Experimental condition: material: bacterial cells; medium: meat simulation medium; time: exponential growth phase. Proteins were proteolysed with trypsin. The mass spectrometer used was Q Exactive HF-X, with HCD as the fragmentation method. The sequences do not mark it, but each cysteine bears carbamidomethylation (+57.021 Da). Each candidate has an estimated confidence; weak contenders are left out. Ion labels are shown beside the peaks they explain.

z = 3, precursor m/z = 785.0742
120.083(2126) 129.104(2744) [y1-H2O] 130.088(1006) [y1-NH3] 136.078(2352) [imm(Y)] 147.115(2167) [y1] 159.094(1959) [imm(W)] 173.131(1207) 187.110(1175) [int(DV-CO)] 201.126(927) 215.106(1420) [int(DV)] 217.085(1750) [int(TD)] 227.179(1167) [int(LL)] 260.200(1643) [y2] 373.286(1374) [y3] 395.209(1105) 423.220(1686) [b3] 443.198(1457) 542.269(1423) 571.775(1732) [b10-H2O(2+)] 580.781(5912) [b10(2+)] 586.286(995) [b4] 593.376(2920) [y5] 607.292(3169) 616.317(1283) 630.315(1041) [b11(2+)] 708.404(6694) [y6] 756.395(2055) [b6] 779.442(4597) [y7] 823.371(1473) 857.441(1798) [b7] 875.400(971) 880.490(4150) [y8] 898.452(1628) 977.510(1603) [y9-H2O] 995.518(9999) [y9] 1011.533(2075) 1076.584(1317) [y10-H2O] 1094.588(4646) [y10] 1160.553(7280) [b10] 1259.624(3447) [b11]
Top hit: WVHYGLTSTDVVDTAN(+0.98)GYLLK [99%]
Modifications: deamidation on N16 | Elemental formula: C108H161N25O34 | Mass error: +15.7 ppm | Matched intensity: 81% | Backbone bonds with an ion: 14 of 20 | Neutral mass: 2352.201 Da | Residues whose order the peaks leave open: W1-H3, G5-L6, S8-D10, G17-Y18